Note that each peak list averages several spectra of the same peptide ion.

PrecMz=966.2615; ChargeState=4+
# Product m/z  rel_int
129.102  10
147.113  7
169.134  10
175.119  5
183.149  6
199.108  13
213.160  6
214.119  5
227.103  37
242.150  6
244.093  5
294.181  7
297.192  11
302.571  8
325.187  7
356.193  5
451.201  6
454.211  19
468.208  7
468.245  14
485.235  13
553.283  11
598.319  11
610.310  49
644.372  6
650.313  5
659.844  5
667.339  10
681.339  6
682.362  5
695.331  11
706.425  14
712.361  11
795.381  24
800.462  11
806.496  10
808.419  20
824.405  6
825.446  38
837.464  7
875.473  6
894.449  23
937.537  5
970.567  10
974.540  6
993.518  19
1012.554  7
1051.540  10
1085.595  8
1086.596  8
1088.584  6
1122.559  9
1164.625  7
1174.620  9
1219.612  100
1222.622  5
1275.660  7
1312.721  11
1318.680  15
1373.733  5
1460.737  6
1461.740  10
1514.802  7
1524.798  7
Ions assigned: 129.102: y1-H2O; 147.113: y1; 199.108: int(PE-CO); 214.119: int(VN); 227.103: int(PE); 242.150: b3; 244.093: int(NE); 294.181: y2; 297.192: int(PAK); 325.187: int(NLP); 356.193: b4; 454.211: y3; 468.208: b5-NH3; 468.245: int(PELQ); 485.235: b5; 553.283: y4; 598.319: b6; 610.310: y10++; 659.844: y11++; 667.339: int(PEVVNQ); 681.339: y5; 695.331: b7-NH3; 712.361: b7; 795.381: y6; 808.419: b8-NH3; 825.446: b8; 894.449: y7; 993.518: y8; 1012.554: y18++; 1051.540: b10; 1122.559: y9; 1164.625: b11; 1174.620: b23++; 1219.612: y10; 1275.660: b12-NH3; 1318.680: y11; 1514.802: y13
Shortlist:
- AGLNEINLPELQAGSSIMPAKVNPVVPEVVNQVC(+57.02)FK 99%
Backbone bonds with an ion: 21 of 35; Protein: Aspartate ammonia-lyase (aspA, P0AC38); Protein positions: 307-342; Protein's organism: Escherichia coli; Residues the ladder does not order: A1-L3, P9-E10, Q12-M18, P19-N23, P24-V25

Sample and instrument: This sample is of Escherichia coli origin. The data were collected using HCD fragmentation.